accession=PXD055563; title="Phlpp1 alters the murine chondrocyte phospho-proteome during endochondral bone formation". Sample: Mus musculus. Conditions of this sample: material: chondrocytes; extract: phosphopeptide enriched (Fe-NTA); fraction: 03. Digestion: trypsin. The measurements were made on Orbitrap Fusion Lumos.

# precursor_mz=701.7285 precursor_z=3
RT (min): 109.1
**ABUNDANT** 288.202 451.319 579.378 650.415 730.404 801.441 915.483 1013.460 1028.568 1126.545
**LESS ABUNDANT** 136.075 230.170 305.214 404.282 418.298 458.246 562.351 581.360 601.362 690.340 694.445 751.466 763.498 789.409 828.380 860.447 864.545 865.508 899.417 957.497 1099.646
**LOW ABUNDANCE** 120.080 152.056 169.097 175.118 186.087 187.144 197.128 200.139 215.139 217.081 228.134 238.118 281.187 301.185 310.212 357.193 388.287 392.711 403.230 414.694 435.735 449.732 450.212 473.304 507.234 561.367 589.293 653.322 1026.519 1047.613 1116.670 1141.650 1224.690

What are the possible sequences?
[TMTpro]-VS[Phospho]QEANLLTLAQK[TMTpro], probability 0.99

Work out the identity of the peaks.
[(451.319, "y1"), (1126.545, "b7"), (650.415, "y3"), (1028.568, "b7-H3PO4"), (730.404, "b4-H3PO4"), (1013.460, "b6"), (579.378, "y2"), (801.441, "b5-H3PO4"), (915.483, "b6-H3PO4"), (864.545, "y5"), (562.351, "y2-NH3"), (601.362, "b3-H3PO4"), (899.417, "b5"), (305.214, "tag ion"), (763.498, "y4"), (828.380, "b4"), (404.282, "b1"), (215.139, "int(LT)"), (187.144, "int(LT-CO)"), (200.139, "int(NL-CO)"), (473.304, "b2-H3PO4"), (197.128, "int(LT-H2O)"), (561.367, "y2-H2O"), (186.087, "int(AN)"), (228.134, "int(NL)"), (1141.650, "b8-H3PO4")]